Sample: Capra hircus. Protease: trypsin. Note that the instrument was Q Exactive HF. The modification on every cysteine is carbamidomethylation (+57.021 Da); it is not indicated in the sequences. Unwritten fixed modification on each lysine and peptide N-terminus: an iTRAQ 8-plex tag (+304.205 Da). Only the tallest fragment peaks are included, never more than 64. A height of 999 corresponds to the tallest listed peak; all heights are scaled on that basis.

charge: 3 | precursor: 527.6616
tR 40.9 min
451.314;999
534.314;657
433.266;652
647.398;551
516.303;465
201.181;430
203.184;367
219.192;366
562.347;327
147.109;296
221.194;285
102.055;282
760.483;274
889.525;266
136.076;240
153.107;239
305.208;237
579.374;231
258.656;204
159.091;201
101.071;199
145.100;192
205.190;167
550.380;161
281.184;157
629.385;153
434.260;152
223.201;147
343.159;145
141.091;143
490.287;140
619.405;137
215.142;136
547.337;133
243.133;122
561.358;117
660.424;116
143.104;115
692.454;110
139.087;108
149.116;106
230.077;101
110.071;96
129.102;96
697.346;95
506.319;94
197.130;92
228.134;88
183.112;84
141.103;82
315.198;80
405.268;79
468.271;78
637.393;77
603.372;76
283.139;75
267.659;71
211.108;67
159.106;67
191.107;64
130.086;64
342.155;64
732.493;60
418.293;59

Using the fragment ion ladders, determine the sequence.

In neutral form, the 3+ precursor at m/z 527.6616 has a mass of 1579.963 Da.

y-ion ladder, read starting at the C-terminus, from H2O plus a proton (19.018):
y1 451.314: +432.296 = K(+304.21)
y2 579.374: +128.060 = Q
y3 692.454: +113.080 = L/I
From the last y ion up to MH+: 888.52 = a stretch that the mass alone does not identify

The b series is read from the N-terminus and starts from a proton (1.007):
b1 433.266: +432.259 = Q with the terminal +304.21
b2 534.314: +101.048 = T
b3 647.398: +113.084 = L/I
b4 760.483: +113.085 = L/I
b5 889.525: +129.042 = E
MH+ minus water minus the last b ion: 673.43 = a stretch that the mass alone does not identify

The match is the peptide QTLLEIQK. Its calculated mass is 1579.976 Da. The ladders do not distinguish L from I.

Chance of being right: 99%
Peak labels:
451.31  y1
579.37  y2
692.45  y3
433.27  b1
534.31  b2
647.40  b3
760.48  b4
889.53  b5
561.36  y2-H2O
562.35  y2-NH3
516.30  b2-H2O
629.39  b3-H2O
405.27  a1
506.32  a2
619.41  a3
243.13  LE internal
101.07  imm. Q
102.06  imm. E
305.21  whole tag